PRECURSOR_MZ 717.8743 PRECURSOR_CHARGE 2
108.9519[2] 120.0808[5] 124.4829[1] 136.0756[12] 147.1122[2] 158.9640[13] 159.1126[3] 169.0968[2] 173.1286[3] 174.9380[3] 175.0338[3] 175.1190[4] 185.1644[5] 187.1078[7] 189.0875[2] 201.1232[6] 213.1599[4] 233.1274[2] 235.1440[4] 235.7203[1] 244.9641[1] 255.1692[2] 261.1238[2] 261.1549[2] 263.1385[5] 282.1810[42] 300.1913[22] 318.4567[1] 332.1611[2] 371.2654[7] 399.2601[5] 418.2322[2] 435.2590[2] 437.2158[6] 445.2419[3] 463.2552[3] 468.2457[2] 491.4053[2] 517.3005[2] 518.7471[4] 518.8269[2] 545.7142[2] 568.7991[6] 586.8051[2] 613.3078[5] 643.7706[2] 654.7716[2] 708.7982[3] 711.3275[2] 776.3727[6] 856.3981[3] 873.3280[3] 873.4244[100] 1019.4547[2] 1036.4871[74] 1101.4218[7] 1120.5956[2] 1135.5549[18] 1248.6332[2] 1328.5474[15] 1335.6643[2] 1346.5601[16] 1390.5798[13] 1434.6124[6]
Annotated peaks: y1 +R (175.12), y4 +FQY (613.31), y5 +Y (776.37), y6 +P (873.42), y6^2 (437.22), y7 +Y (1036.49), y7^2 (518.75), y8 +V (1135.55), y9 +L (1248.63), y10 +S (1335.66), b2 +VS (187.11), b3 +L (300.19), b4 +V (399.26), y6-NH3 (856.40), y7-NH3 (1019.45), b2-H2O (169.10), b3-H2O (282.18), a2 (159.11), a4 (371.27), internal SL-CO (173.13), internal LV-CO (185.16), internal SL (201.12), internal LV (213.16), internal YP-CO (233.13), internal VY-CO (235.14), internal YP (261.12), internal VY (263.14), internal SLVY (463.26), F immonium (120.08), Y immonium (136.08)
Proposed peptide: VSLVYPYFQYR (99%)
Modifications: none; Calculated monoisotopic mass: 1433.7343 Da; Bonds covered: 8 of 10; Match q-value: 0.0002; From protein: Uncharacterized protein (NCAV_0122, A0A2K5ANV6); Location: 536-546; Organism: Candidatus Nitrosocaldus; Observed mass: 1433.734 Da; Residues whose order the peaks leave open: F8-Y10

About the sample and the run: Sample species: Candidatus Nitrosocaldus cavascurensis. The sample: material: cell membrane fraction; medium: freshwater medium with 1 mM ammonium chloride and 1 mM pyruvate; setting: bioreactor batch culture at 68 °C, pH 7.0; extract: n-dodecyl-beta-D-maltoside solubilized membrane proteins, blue-native PAGE gel bands. The digest was prepared with trypsin. Instrument = Q Exactive HF. Fragments with a clear isotope pattern were recalculated as singly charged ions.